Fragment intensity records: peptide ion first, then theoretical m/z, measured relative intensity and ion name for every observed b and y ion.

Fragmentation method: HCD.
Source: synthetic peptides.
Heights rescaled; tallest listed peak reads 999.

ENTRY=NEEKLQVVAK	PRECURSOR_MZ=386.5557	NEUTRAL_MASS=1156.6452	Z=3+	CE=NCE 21
mz 147.113 abund 261 y1
mz 159.113 abund 109 y3(2+)
mz 208.647 abund 109 y4(2+)
mz 218.150 abund 489 y2
mz 244.093 abund 239 b2
mz 272.676 abund 54 y5(2+)
mz 317.218 abund 901 y3
mz 329.218 abund 22 y6(2+)
mz 373.135 abund 22 b3
mz 393.266 abund 597 y7(2+)
mz 416.287 abund 956 y4
mz 457.787 abund 999 y8(2+)
mz 522.308 abund 434 y9(2+)
mz 544.345 abund 217 y5
mz 614.314 abund 33 b5
mz 657.429 abund 293 y6
mz 742.373 abund 22 b6
mz 841.441 abund 22 b7

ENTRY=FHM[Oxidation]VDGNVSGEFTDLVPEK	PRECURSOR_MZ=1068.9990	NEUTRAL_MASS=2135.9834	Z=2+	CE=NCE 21
mz 285.135 abund 180 b2
mz 373.208 abund 999 y3
mz 432.170 abund 100 b3
mz 472.277 abund 100 y4
mz 531.238 abund 80 b4
mz 585.361 abund 80 y5
mz 646.265 abund 160 b5
mz 882.898 abund 60 b16(2+)
mz 916.398 abund 120 b8
mz 926.935 abund 90 y17(2+)
mz 995.465 abund 90 y18(2+)
mz 995.946 abund 60 b18(2+)
mz 1134.568 abund 100 y10
mz 1221.600 abund 200 y11
mz 1320.668 abund 50 y12
mz 1491.733 abund 140 y14
mz 1606.760 abund 90 y15
mz 1665.721 abund 60 b15
mz 1705.828 abund 80 y16
mz 1764.790 abund 599 b16
mz 1852.863 abund 90 y17

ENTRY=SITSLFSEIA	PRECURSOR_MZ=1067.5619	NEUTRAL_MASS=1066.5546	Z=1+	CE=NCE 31
mz 201.123 abund 739 b2
mz 203.139 abund 130 y2
mz 302.171 abund 999 b3
mz 389.203 abund 673 b4
mz 502.287 abund 586 b5
mz 649.356 abund 413 b6
mz 865.430 abund 217 b8